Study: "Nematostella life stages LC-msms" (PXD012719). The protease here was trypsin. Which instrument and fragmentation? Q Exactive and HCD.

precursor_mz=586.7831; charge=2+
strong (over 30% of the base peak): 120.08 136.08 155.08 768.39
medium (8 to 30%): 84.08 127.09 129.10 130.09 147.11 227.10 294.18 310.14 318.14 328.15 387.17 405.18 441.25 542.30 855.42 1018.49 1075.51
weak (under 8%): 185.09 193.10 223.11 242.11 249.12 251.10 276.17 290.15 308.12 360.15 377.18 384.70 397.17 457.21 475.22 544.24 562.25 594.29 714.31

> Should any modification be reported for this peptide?
No.

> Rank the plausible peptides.
PGYSPETFFK
Estimated confidence: very strong

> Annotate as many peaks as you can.
84.08 -> Imm-K-NH3 | 120.08 -> Imm-F | 127.09 -> a2 | 129.10 -> y1-H2O | 130.09 -> y1-NH3 | 136.08 -> Imm-Y | 147.11 -> y1 | 155.08 -> b2 | 185.09 -> SP internal | 223.11 -> YS-CO internal | 227.10 -> PE internal | 249.12 -> TF internal | 251.10 -> YS internal | 276.17 -> y2-H2O | 290.15 -> a3 | 294.18 -> y2 | 308.12 -> GYS internal | 310.14 -> PET-H2O internal | 318.14 -> b3 | 328.15 -> PET internal | 377.18 -> a4 | 384.70 -> y6²⁺ | 387.17 -> b4-H2O | 405.18 -> b4 | 441.25 -> y3 | 475.22 -> PETF internal | 542.30 -> y4 | 714.31 -> b7-H2O | 768.39 -> y6 | 855.42 -> y7 | 1018.49 -> y8 | 1075.51 -> y9

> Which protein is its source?
Vitellogenin (NEMVEDRAFT_v1g205229, A7S177), residues 1174 to 1183.